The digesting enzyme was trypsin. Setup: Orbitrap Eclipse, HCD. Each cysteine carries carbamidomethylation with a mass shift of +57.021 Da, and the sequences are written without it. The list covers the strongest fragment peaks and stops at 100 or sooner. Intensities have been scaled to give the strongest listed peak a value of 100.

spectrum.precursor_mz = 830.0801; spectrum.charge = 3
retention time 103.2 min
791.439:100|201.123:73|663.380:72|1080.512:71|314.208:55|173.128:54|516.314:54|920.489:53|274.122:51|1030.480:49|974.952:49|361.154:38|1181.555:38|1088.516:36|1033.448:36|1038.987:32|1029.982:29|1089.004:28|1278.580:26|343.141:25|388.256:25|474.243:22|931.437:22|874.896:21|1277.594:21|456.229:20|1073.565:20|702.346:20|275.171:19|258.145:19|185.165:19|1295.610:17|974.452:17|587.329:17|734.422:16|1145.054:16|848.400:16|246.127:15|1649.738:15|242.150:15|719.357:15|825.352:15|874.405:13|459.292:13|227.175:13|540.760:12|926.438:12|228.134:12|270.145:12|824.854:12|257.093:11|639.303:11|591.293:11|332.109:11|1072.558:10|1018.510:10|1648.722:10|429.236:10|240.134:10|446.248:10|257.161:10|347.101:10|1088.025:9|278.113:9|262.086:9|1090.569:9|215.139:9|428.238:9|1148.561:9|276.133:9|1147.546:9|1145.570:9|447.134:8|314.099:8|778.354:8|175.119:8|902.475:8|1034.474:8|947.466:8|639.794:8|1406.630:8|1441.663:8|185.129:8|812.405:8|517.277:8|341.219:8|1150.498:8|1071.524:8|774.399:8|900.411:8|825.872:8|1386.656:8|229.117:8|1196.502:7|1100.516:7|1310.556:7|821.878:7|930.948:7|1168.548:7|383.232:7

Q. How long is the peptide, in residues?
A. 22 residues.

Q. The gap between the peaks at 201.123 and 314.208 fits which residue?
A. Measured gap 113.085 versus residue mass 113.084: a match to leucine or isoleucine (L/I).

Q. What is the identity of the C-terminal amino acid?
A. Lysine (K)

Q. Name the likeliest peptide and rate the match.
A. SLLVQSLVDQEEEAVEGEEKEK
Probability: 99%
Could also be: none close

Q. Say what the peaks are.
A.
m/z 173.128: a2
m/z 201.123: b2
m/z 258.145: y2-H2O
m/z 314.208: b3
m/z 474.243: y8++
m/z 719.357: y6
m/z 824.854: y14++
m/z 825.352: y14++ 13C
m/z 848.400: y7
m/z 874.405: y15++
m/z 930.948: y16++
m/z 947.466: y8
m/z 974.452: y17++
m/z 1018.510: y9
m/z 1029.982: y18-NH3++
m/z 1030.480: y18-NH3++ 13C
m/z 1088.025: y19++
m/z 1147.546: y10
m/z 1648.722: y14
m/z 1649.738: y14 13C